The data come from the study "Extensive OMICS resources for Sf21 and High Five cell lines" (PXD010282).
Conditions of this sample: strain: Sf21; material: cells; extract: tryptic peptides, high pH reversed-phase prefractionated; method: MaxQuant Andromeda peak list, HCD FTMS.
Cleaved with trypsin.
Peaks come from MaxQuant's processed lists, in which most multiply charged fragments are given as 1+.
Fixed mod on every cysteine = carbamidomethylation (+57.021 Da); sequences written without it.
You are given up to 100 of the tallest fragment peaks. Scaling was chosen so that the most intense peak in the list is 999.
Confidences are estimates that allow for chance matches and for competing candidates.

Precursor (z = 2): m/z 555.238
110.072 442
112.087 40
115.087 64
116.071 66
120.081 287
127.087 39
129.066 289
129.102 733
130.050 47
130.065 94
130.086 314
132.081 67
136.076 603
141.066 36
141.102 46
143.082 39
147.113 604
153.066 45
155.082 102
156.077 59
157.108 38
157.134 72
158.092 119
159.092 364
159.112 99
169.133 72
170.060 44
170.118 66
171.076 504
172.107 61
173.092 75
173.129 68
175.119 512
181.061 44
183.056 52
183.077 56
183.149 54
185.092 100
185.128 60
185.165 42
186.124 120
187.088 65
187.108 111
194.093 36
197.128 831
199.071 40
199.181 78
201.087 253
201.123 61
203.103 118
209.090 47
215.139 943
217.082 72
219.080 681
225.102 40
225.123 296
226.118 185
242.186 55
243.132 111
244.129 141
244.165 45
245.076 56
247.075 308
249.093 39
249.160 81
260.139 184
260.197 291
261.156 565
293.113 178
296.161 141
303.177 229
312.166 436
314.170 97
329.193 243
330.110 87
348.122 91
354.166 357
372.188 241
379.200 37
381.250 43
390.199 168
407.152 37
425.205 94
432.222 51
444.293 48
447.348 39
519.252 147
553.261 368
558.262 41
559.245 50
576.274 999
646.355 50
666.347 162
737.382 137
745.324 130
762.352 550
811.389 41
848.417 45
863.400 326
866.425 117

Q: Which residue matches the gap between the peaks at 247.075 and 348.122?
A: The difference is 101.047, which corresponds to threonine (T), residue mass 101.048.

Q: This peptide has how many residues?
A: Length: 10 residues.

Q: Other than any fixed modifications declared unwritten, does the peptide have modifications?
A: Modifications to report: none.

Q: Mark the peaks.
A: 175.119 y1 | 303.177 y3 | 432.222 y4 | 519.252 y5 | 576.274 y6 | 762.352 y7 | 863.400 y8 | 247.075 b2 | 348.122 b3 | 157.108 y1-18 | 158.092 y1-17 | 558.262 y6-18 | 559.245 y6-17 | 745.324 y7-17 | 330.110 b3-18 | 219.080 a2 | 112.087 imm R-17 | 159.092 imm W

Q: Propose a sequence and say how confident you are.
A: DMTWGSEGAR
Match probability: 99%
Alternative assignments: nothing close

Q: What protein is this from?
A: SFRICE_002992 (SFRICE_002992, A0A2H1VNZ5, Spodoptera frugiperda), residues 352 to 361 (shared; other genes: 1).